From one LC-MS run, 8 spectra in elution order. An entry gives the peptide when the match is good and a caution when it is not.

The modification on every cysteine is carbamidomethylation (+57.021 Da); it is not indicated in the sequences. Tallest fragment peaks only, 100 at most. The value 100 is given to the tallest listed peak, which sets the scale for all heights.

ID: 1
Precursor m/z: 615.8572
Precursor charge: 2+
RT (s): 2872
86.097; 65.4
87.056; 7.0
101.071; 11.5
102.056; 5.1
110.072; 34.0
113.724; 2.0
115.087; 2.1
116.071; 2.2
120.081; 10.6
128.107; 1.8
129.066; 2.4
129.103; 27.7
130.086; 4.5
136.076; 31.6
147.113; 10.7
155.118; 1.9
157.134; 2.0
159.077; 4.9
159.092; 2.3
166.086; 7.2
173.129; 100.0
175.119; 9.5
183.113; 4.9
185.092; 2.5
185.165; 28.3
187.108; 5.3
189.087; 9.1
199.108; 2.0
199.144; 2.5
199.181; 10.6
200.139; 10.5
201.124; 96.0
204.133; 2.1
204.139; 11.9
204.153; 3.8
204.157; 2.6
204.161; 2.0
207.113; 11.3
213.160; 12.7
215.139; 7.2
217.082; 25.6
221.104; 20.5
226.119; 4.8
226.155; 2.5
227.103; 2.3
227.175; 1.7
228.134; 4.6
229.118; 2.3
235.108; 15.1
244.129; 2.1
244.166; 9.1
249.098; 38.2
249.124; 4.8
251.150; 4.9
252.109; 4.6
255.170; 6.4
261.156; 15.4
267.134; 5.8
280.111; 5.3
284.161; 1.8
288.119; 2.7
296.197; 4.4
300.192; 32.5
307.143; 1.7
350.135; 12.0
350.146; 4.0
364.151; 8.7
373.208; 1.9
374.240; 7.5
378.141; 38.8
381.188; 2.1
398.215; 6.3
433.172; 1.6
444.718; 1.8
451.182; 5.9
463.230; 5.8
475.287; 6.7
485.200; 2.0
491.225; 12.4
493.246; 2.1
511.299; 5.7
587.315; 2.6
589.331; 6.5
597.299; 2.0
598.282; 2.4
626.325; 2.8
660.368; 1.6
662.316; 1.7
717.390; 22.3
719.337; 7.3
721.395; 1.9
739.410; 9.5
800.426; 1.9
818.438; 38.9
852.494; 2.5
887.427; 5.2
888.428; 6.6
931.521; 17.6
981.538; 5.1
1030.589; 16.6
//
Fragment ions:
147.113 → y1 +K
204.133 → y2 +G
374.240 → y4 +GI
475.287 → y5 +T
589.331 → y6 +N
660.368 → y7 +A
717.390 → y8 +G
818.438 → y9 +T
931.521 → y10 +I
1030.589 → y11 +V
201.124 → b2 +TV
300.192 → b3 +V
129.103 → y1-18
130.086 → y1-17
187.108 → y2-17
800.426 → y9-18
183.113 → b2-18
173.129 → a2
101.071 → int. GA-28
129.066 → int. GA
159.077 → int. TG
185.165 → int. VI-28
199.144 → int. VV
213.160 → int. VI
215.139 → int. IT
228.134 → int. GIG
86.097 → Imm-L/I
87.056 → Imm-N
Candidates:
1) TVVITGANTGIGK - 0.95

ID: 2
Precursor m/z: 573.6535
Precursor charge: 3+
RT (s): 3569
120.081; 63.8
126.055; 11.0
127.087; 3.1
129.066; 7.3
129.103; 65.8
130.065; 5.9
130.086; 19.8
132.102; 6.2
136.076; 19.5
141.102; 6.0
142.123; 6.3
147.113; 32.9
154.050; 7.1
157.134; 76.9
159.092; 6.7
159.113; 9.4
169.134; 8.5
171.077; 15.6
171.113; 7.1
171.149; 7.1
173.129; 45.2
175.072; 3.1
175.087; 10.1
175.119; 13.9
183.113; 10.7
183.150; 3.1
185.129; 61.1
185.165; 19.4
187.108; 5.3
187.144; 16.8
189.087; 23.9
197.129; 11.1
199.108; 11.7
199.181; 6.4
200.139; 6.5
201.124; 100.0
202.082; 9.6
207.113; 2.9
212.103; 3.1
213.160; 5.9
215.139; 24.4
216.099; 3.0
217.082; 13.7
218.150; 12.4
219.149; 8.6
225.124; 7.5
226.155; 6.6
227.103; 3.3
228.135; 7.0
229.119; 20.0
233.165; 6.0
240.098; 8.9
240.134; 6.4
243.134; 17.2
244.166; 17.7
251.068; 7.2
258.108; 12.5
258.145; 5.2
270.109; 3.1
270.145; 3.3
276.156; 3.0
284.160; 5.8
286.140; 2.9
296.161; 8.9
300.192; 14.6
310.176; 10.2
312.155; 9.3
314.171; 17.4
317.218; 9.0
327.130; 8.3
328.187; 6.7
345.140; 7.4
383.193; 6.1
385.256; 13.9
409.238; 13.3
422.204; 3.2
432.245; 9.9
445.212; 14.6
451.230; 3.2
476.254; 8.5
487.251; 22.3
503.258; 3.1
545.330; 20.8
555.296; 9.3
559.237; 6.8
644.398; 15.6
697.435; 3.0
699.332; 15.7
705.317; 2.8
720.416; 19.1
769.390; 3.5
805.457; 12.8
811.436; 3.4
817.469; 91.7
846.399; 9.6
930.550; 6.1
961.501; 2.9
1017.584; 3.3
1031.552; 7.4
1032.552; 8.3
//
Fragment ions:
175.119 → y1 +R
385.256 → y3 +PI
720.416 → y6 +PTH
817.469 → y7 +P
409.238 → y7^2
930.550 → y8 +L
1017.584 → y9 +S
185.129 → b2 +AL
314.171 → b3 +E
296.161 → b3-18
157.134 → a2
Candidates:
1) ALELSSTSLPPTHPIR - 0.99

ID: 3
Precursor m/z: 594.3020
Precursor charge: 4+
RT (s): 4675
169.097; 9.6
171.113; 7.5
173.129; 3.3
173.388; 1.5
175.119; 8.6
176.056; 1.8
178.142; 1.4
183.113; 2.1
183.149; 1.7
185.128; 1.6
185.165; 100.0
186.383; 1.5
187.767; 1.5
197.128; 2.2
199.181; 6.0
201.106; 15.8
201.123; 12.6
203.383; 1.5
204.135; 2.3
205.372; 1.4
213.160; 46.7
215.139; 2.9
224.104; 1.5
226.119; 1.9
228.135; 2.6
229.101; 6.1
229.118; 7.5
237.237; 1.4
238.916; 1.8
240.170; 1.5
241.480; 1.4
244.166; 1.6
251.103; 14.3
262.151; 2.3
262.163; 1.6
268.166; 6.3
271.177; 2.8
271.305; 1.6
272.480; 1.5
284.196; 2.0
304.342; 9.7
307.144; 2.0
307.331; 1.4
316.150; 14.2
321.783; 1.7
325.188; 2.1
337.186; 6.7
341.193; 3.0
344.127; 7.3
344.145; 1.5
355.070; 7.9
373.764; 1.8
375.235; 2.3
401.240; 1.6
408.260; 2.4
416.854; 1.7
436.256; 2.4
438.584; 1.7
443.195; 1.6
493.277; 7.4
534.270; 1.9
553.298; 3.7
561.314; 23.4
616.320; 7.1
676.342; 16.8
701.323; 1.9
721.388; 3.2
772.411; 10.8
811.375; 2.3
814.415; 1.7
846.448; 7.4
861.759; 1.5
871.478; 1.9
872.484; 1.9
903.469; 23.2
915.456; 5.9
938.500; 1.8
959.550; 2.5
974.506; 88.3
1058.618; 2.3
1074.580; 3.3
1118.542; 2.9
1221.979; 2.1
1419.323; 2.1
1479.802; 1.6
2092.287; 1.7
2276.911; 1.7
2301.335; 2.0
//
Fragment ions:
204.135 → y2 +GK
341.193 → y3 +H
616.320 → y5 +FQ
772.411 → y7 +GV
871.478 → y8 +V
1118.542 → y10 +SC
169.097 → b2 +PA
337.186 → b4 +PA
436.256 → b5 +V
493.277 → b6 +G
721.388 → b8 +ID
408.260 → a5
872.484 → y8 isotope
Candidates:
1) PAPAVGIDLGTTYSCVGVFQHGK - 0.90

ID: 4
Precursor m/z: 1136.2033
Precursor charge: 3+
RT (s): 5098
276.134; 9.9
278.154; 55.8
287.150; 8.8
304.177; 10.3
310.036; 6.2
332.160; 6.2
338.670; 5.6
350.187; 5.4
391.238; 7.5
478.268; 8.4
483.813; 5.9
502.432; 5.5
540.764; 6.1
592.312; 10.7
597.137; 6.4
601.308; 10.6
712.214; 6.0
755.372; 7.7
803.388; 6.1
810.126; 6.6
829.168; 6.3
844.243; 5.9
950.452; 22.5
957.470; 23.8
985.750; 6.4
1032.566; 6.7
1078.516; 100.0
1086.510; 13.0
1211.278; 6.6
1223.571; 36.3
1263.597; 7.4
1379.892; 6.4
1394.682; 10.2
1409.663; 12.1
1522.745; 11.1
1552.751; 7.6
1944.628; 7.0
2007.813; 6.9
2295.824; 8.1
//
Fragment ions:
278.154 → y2 +MK
391.238 → y3 +I
478.268 → y4 +S
592.312 → y5 +N
755.372 → y6 +Y
957.470 → y8 +TT
1086.510 → y9 +E
1223.571 → y10 +H
304.177 → b2 +FR
601.308 → b5 +APE
803.388 → b7 +AM
950.452 → b8 +F
1078.516 → b9 +Q
1409.663 → b12 +PSF
1522.745 → b13 +L
287.150 → b2-17
276.134 → int. FQ
332.160 → int. PSF
Candidates:
1) FRAPEAMFQPSFLGM(ox)ESAGIHETTYNSIMK - 0.99

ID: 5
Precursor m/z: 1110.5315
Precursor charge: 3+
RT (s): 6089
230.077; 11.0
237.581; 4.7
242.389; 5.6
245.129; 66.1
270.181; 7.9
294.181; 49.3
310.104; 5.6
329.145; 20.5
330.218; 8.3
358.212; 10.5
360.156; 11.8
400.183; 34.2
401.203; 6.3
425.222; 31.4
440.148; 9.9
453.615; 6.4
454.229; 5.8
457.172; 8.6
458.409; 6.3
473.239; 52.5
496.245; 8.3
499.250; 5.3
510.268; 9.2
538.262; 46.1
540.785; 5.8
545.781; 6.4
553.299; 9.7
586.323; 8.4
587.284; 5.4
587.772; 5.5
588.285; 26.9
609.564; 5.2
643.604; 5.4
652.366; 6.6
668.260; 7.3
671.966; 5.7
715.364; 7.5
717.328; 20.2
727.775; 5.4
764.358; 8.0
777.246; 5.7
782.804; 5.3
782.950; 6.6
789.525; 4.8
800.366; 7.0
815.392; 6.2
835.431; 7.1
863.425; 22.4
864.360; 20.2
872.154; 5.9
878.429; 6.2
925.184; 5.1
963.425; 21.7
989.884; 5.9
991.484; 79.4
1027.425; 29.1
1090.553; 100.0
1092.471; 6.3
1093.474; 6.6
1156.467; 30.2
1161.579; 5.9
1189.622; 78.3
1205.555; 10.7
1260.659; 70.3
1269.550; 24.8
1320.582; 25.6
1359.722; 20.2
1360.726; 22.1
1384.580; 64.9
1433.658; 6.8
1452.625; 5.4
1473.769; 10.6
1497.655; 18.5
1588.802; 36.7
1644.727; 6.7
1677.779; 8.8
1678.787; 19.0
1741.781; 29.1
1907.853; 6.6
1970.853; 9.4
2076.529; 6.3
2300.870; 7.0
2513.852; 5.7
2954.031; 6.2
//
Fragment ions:
294.181 → y2 +FK
425.222 → y3 +M
588.285 → y4 +Y
717.328 → y5 +E
864.360 → y6 +M(ox)
1027.425 → y7 +Y
1156.467 → y8 +E
1269.550 → y9 +L
1384.580 → y10 +D
1497.655 → y11 +I
1644.727 → y12 +F
1741.781 → y13 +P
1970.853 → y15 +ND
401.203 → b4
538.262 → b5 +H
764.358 → b7 +PE
863.425 → b8 +V
991.484 → b9 +Q
496.245 → b9^2
1090.553 → b10 +V
545.781 → b10^2
1189.622 → b11 +V
1260.659 → b12 +A
1359.722 → b13 +V
1473.769 → b14 +N
1588.802 → b15 +D
800.366 → y6-64
963.425 → y7-64
1092.471 → y8-64
1205.555 → y9-64
1320.582 → y10-64
1433.658 → y11-64
1677.779 → y13-64
510.268 → a5
835.431 → a8
230.077 → int. ND
245.129 → int. PF
270.181 → int. VVA
329.145 → int. VND
358.212 → int. PFI
360.156 → int. DPF
400.183 → int. AVND
440.148 → int. EYM(ox)
454.229 → int. PEVQ
473.239 → int. DPFI
553.299 → int. PEVQV
586.323 → int. PFIDL
652.366 → int. PEVQVV
715.364 → int. PFIDLE
1093.474 → y8-64 isotope
1360.726 → b13 isotope
Candidates:
1) ASLEHPEVQVVAVNDPFIDLEYM(ox)EYMFK - 0.99

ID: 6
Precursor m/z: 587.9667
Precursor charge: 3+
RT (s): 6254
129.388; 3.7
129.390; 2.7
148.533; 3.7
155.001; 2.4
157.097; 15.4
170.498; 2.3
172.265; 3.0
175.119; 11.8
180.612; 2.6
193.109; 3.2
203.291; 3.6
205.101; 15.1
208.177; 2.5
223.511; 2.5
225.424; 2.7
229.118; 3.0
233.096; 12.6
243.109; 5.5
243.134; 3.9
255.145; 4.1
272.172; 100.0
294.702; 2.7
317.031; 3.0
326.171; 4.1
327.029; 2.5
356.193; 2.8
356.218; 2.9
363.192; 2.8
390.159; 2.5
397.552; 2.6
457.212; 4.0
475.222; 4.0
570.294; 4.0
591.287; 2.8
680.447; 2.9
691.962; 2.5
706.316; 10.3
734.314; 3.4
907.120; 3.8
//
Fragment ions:
175.119 → y1 +R
272.172 → y2 +P
591.287 → y5 +GFD
706.316 → y6 +D
233.096 → b2 +TM
475.222 → b4 +LE
255.145 → y2-17
457.212 → b4-18
570.294 → b5-18
205.101 → a2
229.118 → int. LD
243.109 → int. NQ
243.134 → int. LE
356.193 → int. INQ
356.218 → int. LEL
Candidates:
1) TMLELINQLDGFDPR - 0.90

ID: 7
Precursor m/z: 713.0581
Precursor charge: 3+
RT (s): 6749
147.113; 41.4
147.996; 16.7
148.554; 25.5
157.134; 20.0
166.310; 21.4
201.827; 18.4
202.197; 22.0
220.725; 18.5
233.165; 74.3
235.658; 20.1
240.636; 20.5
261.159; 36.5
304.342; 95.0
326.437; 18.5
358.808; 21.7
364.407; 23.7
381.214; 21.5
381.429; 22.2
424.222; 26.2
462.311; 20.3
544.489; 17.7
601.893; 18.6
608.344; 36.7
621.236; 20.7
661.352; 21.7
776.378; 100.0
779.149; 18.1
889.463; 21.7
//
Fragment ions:
147.113 → y1 +K
661.352 → y6
776.378 → y7 +D
889.463 → y8 +I
261.159 → b2 +LF
424.222 → b3 +Y
608.344 → b5 +LA
233.165 → a2
381.214 → int. PPSV
Candidates:
1) LFYLALPPSVFIDASENIK - 0.90

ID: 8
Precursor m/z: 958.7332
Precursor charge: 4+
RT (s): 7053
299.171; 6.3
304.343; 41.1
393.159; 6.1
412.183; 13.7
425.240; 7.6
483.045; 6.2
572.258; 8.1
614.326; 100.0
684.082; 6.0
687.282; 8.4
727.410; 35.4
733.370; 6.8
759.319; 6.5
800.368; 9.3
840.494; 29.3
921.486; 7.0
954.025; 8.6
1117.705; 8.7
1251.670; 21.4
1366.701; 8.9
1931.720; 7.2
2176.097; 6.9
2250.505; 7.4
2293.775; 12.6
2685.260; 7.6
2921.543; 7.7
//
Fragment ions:
614.326 → y5
727.410 → y6 +L
840.494 → y7 +L
1251.670 → y11
1366.701 → y12 +D
687.282 → b6
800.368 → b7 +L
299.171 → int. LNA
412.183 → int. PENA
Candidates:
1) DIDEDVLVETLSPEEIADLNAAIDPENALLPVNER - 0.60
2) something unlisted - 0.40

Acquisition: The proteins were cleaved with trypsin. Instrument for these spectra: Q Exactive.